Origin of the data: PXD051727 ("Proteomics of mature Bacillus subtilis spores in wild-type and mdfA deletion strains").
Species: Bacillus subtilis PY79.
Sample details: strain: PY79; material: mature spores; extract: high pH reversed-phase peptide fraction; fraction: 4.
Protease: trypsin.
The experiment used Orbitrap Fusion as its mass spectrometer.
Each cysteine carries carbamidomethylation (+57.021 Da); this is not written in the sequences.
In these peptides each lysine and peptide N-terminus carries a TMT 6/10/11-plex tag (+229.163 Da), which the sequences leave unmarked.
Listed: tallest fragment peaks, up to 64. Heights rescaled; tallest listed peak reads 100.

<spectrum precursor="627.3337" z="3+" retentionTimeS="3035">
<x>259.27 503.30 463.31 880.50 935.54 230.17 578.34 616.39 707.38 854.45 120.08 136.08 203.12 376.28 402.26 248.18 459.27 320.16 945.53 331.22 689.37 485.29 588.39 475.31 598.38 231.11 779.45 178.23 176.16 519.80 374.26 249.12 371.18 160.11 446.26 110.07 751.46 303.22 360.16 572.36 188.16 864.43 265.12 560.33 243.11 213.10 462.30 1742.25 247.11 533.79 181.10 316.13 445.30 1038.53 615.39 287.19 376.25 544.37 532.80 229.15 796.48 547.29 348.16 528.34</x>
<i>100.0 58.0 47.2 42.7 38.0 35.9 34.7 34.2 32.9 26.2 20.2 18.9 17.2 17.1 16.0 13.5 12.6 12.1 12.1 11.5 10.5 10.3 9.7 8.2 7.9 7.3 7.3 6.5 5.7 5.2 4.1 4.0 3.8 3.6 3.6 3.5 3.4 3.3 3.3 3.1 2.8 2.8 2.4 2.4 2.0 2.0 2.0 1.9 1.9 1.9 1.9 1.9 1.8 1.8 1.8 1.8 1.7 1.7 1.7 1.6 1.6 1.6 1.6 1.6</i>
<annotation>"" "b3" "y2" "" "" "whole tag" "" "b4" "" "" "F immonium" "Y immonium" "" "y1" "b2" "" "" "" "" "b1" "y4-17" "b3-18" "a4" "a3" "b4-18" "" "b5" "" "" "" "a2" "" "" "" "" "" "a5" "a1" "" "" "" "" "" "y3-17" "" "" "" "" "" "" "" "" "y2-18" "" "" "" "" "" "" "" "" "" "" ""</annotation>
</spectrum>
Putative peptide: TATIYM[+15.9949]TFENSK (0.98)
Modified residues: oxidation on M6
Molecular formula: C78[13C]8H136N16[15N]2O26S
Calculated mass: 1878.9803 Da
Precursor error: -0.5 ppm
Explained intensity: 43%
Cleavages seen: 7 of 11
Taxon: Bacillus subtilis
Observed mass: 1878.979 Da